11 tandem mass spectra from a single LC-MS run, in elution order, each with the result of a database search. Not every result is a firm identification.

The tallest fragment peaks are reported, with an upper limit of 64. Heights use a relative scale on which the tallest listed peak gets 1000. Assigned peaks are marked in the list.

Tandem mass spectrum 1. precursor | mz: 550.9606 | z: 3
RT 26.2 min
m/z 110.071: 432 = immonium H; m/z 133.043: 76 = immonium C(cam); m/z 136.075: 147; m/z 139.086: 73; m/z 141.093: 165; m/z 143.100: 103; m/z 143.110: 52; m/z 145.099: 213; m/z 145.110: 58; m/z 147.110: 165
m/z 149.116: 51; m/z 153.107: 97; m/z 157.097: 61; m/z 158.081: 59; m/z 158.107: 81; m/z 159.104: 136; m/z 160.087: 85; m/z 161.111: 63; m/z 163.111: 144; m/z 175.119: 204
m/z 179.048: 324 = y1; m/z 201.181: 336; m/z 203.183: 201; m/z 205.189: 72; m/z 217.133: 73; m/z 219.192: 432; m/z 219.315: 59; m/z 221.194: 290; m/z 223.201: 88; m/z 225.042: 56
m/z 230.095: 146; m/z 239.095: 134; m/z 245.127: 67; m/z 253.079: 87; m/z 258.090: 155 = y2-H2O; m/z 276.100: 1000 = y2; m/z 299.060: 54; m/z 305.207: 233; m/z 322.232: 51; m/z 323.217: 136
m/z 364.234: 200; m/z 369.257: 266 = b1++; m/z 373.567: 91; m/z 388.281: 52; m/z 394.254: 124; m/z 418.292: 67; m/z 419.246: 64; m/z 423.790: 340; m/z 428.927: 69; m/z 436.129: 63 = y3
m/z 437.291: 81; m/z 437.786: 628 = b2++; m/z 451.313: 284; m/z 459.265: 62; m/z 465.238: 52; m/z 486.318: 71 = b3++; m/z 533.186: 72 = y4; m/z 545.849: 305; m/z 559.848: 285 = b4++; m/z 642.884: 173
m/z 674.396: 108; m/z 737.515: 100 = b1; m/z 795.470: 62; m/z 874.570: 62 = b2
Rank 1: [iTRAQ8plex]-K[iTRAQ8plex]HPFPC[Carbamidomethyl]PC[Carbamidomethyl]
How sure: confident
Molecular formula: C60[13C]14H115N19[15N]2O17S2; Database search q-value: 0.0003

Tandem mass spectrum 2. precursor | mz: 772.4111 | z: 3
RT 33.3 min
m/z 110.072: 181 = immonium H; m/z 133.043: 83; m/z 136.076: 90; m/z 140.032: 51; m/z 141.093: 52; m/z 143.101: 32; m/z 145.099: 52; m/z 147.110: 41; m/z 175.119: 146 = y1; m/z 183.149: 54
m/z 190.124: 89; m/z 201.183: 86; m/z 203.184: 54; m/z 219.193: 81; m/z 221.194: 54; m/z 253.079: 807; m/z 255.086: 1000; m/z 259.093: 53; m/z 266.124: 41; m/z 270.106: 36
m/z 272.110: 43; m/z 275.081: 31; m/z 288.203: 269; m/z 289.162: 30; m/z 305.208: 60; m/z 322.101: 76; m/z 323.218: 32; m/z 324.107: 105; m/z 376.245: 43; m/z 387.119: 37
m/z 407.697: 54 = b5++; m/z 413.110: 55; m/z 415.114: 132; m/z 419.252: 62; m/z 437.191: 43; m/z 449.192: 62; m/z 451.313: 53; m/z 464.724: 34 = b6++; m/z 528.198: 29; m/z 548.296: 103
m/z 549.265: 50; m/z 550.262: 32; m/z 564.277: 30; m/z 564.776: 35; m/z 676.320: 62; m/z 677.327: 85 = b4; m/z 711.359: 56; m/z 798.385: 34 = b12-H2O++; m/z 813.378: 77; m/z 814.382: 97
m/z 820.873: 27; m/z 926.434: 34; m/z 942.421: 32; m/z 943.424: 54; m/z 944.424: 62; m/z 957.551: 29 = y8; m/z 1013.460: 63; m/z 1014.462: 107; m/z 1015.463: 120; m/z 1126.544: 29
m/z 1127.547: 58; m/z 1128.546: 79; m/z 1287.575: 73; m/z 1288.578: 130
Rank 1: [iTRAQ8plex]-GDEAHNTQTVQQVVQTVR with an M+1 precursor
How sure: unlikely

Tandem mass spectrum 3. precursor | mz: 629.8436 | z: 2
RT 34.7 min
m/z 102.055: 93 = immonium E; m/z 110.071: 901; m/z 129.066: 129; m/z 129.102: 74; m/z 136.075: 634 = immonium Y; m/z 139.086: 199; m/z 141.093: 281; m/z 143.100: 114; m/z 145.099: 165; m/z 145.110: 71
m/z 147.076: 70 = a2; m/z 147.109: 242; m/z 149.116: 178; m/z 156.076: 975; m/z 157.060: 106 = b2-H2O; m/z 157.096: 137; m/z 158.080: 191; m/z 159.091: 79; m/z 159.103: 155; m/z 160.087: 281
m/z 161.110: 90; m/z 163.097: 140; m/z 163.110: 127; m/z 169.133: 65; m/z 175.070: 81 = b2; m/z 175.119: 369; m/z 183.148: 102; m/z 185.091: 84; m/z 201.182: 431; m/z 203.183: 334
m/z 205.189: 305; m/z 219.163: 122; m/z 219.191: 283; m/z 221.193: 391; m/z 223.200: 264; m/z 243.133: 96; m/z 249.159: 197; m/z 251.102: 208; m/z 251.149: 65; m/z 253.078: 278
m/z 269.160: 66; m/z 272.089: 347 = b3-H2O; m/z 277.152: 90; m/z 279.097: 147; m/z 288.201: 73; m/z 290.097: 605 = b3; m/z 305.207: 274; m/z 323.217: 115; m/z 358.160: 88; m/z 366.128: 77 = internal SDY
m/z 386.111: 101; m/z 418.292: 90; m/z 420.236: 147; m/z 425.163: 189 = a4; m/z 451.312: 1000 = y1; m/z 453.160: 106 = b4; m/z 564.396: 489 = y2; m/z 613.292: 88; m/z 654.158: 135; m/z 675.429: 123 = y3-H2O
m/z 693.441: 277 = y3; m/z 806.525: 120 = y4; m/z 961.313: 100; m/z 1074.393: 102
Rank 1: SSDYLEIK[iTRAQ8plex]
How sure: confident
Molecular formula: C49[13C]7H91N12[15N]O19; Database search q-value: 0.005

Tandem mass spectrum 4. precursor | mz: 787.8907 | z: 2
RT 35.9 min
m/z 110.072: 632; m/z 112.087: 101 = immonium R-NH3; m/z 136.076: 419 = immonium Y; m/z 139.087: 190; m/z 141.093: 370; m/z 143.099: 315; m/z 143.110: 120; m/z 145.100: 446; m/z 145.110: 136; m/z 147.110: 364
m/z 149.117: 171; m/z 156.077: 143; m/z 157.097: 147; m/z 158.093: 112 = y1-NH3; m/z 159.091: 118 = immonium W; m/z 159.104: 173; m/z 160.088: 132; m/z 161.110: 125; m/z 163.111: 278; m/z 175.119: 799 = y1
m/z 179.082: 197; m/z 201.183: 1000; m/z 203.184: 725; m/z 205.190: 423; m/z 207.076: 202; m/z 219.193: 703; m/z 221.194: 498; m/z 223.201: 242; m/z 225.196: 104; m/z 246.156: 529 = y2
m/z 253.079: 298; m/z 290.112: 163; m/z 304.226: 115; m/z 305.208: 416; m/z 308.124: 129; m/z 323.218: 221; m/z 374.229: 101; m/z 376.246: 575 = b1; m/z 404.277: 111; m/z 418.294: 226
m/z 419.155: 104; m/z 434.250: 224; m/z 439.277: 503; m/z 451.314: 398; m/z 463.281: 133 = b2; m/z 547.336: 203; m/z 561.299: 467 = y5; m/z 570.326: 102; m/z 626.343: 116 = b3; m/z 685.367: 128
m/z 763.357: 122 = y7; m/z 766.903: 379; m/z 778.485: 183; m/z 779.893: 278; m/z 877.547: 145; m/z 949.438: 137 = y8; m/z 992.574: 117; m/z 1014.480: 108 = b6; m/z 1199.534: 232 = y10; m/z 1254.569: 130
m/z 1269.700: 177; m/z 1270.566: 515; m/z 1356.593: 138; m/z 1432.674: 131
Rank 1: [iTRAQ8plex]-ASYWSN[Deamidated]SVEAR
How sure: confident
Molecular formula: C62[13C]7H103N18[15N]O23; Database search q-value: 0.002

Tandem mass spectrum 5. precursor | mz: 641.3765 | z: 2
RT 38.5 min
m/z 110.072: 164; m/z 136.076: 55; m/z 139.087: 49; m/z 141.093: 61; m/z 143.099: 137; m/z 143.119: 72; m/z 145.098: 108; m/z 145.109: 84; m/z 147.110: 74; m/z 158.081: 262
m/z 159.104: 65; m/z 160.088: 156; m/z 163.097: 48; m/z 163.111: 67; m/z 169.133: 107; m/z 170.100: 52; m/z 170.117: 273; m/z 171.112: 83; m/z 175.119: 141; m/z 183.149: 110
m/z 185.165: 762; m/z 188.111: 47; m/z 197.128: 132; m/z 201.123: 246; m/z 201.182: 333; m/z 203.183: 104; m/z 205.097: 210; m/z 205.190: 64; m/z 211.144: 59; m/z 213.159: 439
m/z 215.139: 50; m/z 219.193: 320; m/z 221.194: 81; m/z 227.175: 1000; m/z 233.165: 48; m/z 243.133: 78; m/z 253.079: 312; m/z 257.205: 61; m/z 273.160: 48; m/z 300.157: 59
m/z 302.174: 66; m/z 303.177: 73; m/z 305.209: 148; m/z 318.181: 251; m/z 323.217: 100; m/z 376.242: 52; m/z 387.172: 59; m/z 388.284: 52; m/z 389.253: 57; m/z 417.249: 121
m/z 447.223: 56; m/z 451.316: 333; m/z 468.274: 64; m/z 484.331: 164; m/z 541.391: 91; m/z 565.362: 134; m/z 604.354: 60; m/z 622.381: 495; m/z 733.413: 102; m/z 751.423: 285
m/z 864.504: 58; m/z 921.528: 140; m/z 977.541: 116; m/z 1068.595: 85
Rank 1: unassigned

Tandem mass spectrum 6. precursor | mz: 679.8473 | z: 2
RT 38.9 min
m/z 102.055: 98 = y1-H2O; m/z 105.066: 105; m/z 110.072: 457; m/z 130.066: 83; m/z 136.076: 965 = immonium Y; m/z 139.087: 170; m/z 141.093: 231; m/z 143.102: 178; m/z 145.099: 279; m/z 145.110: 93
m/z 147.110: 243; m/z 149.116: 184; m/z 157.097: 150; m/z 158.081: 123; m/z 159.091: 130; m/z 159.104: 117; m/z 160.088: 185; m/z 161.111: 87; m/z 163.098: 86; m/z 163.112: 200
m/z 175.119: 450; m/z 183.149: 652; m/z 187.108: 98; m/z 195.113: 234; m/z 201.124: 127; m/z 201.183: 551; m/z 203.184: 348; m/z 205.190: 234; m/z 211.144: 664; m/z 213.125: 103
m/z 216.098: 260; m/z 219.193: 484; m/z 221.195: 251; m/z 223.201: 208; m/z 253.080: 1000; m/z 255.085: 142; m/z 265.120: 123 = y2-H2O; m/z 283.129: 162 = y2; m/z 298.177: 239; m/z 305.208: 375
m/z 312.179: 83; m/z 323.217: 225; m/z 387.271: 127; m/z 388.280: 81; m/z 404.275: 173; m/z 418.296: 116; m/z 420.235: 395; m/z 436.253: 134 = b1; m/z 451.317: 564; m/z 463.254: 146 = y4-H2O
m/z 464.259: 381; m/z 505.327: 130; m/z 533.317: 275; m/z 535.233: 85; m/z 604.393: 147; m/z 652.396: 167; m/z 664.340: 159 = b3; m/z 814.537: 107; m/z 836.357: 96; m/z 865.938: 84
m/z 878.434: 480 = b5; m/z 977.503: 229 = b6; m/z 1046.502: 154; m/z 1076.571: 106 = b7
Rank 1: [iTRAQ8plex]-MNNVDVVYT
How sure: likely

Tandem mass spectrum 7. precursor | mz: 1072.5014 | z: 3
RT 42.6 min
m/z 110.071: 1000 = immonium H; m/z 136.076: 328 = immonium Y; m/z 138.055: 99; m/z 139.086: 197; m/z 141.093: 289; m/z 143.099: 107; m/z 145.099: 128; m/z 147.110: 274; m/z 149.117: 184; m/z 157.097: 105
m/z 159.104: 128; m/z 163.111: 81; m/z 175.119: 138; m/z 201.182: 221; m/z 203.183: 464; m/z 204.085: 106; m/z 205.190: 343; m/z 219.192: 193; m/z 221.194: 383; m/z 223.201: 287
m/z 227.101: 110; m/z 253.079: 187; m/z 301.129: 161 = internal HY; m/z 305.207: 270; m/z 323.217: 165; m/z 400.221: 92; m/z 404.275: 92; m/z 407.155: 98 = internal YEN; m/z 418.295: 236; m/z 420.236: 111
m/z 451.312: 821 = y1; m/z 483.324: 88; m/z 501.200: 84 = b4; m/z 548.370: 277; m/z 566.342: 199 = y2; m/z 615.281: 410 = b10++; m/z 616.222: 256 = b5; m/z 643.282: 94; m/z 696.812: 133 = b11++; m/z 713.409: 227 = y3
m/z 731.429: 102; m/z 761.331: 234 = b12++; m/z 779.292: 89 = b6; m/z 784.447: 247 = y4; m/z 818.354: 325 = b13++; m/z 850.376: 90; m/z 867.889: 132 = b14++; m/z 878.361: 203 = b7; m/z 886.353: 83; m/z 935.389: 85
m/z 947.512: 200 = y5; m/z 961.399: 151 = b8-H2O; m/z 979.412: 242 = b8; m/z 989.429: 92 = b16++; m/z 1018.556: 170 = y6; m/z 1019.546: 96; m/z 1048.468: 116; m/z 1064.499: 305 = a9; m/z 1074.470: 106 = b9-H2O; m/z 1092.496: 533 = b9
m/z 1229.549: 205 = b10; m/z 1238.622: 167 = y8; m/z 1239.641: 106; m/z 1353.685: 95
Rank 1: NDRDDYVTIHYENVQDGYAYAFDK[iTRAQ8plex]
How sure: confident
Molecular formula: C136[13C]7H203N36[15N]O48; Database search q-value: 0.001

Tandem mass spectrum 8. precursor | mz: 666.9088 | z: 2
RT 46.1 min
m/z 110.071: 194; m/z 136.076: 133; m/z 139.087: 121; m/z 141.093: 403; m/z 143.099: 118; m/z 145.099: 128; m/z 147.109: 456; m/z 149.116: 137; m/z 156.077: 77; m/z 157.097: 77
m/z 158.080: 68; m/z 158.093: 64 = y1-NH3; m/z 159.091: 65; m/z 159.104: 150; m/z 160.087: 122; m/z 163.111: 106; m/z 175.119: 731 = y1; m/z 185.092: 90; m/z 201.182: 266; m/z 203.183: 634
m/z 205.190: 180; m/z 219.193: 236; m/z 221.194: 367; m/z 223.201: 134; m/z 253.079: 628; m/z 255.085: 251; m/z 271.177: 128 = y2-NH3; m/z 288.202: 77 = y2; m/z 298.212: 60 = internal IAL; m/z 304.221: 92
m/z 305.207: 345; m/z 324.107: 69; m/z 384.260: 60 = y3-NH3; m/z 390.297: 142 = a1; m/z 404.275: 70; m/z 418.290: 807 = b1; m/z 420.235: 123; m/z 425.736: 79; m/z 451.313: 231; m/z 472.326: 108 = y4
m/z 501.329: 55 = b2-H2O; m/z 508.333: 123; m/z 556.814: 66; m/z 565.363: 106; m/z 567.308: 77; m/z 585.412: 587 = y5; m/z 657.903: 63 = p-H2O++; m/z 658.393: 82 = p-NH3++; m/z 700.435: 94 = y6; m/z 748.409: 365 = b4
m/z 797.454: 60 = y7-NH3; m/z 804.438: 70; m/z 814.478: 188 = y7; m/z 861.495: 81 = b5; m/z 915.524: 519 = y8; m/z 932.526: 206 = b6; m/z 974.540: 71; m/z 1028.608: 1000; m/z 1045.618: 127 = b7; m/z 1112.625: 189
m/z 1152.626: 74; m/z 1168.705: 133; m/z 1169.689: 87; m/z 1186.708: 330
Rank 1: [iTRAQ8plex]-LTNDIALIR
How sure: possible
Other possibilities: [iTRAQ8plex]-LTNDLALIR [possible]
The I/L forms fit the peaks equally well.

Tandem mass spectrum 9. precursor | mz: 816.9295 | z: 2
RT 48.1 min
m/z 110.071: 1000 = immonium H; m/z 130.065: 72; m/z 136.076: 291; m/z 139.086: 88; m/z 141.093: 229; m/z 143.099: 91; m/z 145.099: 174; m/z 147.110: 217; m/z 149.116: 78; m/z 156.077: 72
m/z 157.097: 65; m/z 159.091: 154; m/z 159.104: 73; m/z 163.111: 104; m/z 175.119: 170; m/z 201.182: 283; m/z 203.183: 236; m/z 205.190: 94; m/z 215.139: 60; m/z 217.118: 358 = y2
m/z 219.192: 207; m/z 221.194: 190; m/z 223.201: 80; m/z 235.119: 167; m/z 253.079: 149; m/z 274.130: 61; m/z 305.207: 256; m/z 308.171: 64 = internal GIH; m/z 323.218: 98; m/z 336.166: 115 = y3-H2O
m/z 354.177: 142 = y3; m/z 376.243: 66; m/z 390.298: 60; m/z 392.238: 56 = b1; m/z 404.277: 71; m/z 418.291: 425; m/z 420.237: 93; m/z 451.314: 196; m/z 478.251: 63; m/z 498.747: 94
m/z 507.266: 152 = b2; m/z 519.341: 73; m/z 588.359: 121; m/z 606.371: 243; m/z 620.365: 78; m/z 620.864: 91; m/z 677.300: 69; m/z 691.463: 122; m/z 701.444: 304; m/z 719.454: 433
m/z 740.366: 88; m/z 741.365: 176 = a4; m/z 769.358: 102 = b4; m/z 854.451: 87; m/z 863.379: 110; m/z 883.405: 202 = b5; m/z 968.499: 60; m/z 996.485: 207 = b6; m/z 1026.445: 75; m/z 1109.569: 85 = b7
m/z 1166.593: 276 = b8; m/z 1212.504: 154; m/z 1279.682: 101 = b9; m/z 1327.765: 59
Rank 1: [iTRAQ8plex]-SDFDNLIGIHPT
How sure: confident
Molecular formula: C66[13C]7H113N18[15N]O23; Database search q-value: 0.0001

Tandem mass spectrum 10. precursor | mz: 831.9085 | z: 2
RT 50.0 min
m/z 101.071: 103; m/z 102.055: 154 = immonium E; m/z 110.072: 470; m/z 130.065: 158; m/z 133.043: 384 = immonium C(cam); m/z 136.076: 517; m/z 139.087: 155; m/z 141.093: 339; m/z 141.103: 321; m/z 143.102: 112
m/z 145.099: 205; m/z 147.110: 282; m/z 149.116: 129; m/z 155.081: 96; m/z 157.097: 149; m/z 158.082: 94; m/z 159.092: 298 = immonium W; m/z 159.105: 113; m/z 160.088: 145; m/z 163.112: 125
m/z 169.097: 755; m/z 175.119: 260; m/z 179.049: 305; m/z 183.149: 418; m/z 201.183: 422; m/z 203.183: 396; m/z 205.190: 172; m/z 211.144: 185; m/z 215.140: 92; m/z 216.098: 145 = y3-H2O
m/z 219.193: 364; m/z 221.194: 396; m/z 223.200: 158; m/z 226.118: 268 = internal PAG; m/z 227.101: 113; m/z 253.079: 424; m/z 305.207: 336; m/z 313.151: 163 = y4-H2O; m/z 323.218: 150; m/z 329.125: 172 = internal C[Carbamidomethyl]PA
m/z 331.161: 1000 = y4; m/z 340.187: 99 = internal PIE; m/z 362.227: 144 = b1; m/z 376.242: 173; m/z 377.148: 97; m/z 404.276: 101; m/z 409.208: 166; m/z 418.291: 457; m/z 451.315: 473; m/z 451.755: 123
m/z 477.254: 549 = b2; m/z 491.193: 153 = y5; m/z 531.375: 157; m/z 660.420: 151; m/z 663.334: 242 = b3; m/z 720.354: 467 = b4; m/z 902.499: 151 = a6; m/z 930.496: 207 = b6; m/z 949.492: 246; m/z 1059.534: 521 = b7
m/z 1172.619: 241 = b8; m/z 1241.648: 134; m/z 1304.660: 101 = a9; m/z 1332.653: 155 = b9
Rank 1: [iTRAQ8plex]-GDWGPIELC[Carbamidomethyl]PAGS
How sure: confident
Molecular formula: C66[13C]7H111N18[15N]O23S; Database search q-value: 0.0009

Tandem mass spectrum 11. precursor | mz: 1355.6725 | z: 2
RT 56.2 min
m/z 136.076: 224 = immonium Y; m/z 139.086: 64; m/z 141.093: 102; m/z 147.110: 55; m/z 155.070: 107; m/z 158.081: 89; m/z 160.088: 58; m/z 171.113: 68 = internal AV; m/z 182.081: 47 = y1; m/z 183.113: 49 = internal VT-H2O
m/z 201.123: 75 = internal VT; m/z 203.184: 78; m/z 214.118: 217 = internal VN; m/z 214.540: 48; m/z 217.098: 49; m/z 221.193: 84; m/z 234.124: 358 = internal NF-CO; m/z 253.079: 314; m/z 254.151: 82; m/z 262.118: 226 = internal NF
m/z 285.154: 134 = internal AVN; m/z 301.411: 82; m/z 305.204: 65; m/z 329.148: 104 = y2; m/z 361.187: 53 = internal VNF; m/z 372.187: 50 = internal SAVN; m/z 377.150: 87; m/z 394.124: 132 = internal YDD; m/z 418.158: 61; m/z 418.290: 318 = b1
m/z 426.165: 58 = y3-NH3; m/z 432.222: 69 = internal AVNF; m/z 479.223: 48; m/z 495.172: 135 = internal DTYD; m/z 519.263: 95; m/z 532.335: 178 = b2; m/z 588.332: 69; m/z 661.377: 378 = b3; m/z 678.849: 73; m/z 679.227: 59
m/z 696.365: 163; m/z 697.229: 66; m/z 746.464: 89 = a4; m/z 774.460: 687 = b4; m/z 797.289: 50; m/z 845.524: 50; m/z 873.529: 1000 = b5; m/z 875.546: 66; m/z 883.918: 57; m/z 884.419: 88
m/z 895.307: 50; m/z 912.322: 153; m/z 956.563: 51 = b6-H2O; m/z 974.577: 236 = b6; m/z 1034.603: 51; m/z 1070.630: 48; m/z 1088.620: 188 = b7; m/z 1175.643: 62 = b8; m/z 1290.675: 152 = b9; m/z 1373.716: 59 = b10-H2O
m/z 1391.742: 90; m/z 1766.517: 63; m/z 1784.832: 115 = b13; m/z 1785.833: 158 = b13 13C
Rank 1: [iTRAQ8plex]-LNELVTNSDTYDDILSAVNFY
How sure: confident
Molecular formula: C114[13C]7H184N27[15N]O42; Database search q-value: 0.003

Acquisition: The sample was taken from Penaeus vannamei. Conditions of this sample: material: hepatopancreas; treatment: white spot syndrome virus infection; time: 12 h post infection. Cleaved with trypsin. Mass spectrometer: Q Exactive HF.